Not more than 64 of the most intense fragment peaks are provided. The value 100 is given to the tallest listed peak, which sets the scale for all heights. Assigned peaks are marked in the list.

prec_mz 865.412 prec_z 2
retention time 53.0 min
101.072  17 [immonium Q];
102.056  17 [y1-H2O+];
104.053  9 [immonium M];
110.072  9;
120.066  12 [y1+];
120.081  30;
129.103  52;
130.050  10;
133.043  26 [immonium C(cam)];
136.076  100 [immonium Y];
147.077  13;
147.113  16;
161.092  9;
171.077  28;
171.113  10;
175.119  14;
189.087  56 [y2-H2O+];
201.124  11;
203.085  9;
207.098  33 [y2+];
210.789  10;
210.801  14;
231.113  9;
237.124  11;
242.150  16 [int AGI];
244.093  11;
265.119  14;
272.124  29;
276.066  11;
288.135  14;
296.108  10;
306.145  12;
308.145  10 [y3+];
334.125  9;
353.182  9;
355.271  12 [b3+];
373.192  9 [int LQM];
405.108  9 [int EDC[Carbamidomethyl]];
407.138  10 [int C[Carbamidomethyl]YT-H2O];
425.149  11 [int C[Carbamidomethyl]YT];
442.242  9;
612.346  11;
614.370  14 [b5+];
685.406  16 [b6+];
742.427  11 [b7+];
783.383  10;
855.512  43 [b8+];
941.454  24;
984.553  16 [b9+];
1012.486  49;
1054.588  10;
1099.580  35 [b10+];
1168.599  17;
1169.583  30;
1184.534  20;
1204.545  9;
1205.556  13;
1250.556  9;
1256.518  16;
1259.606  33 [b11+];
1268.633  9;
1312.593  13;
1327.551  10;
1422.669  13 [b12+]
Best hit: KLLQMAGIEDC[Carbamidomethyl]YTST (very high)
Elemental formula: C73H120N18O26S2 | Intensity explained: 45% | Source protein: Small ribosomal subunit protein uS5 (LOC116291172, A0A6P8HCJ6) | Location: 196-210 | Cleavage: one end was not made by the enzyme

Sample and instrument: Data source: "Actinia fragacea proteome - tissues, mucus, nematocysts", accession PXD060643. Sample organism: Actinia fragacea. Digestion: trypsin. Spectra were recorded on Q Exactive HF using HCD fragmentation.